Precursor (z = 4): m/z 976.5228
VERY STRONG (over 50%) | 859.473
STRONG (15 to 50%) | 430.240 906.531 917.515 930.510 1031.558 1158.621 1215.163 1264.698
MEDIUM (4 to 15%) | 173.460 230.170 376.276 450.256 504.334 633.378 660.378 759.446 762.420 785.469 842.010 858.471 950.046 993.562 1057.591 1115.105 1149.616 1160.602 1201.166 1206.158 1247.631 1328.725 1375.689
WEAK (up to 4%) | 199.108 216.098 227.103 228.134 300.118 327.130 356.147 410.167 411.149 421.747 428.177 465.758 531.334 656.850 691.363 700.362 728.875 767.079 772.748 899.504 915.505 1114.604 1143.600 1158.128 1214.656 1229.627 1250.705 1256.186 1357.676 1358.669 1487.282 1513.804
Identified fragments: 199.11 internal PT; 216.10 internal SQ; 227.10 internal PE; 228.13 internal VQ; 230.17 tag ion; 356.15 internal PEE; 376.28 y1; 430.24 y5(2+); 465.76 y6(2+); 504.33 y2; 531.33 b3; 633.38 y3; 660.38 b4; 728.88 y11-H2O(2+); 759.45 b5; 762.42 y4; 785.47 b11(2+); 842.01 b12(2+); 859.47 y5; 899.50 b7-H2O; 906.53 b13(2+); 917.52 b7; 930.51 y6; 950.05 b14(2+); 993.56 b15(2+); 1031.56 y7; 1057.59 b16(2+); 1115.11 b17(2+); 1149.62 b18-H2O(2+); 1158.62 b18(2+); 1160.60 y8; 1206.16 b19-H2O(2+); 1215.16 b19(2+); 1229.63 y9-H2O; 1247.63 y9; 1256.19 b20-NH3(2+); 1264.70 b20(2+); 1328.73 b21(2+); 1357.68 y10-H2O; 1358.67 y10-NH3; 1375.69 y10; 1487.28 b24(2+); 1513.80 b25-H2O(2+)
Best candidate: (+229.16)-SLTEVTGPPTK(+229.16)LESSQDSLVQSETAPEEQK(+229.16) (high)
PTMs: a TMT 6/10/11-plex tag on the N-terminus, a TMT 6/10/11-plex tag on K11 and a TMT 6/10/11-plex tag on K30 | Elemental formula: C159[13C]12H283N38[15N]3O61 | Bond coverage: 23 of 29 | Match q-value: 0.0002 | From protein: Leucine-rich repeat-containing protein 37B (LRRC37B, Q96QE4) | Location: 484-513 | Order not fixed by the main ion series: S1-T3, T6-G7, P8-K11

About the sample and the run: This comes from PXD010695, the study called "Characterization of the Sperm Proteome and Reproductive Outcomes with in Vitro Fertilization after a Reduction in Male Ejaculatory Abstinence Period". The biological source of the sample is Homo sapiens. Experimental condition: material: sperm from semen; clinical group: normal. Enzymatic digestion was performed using trypsin. The mass spectrometer used was Orbitrap Fusion, with HCD as the fragmentation method.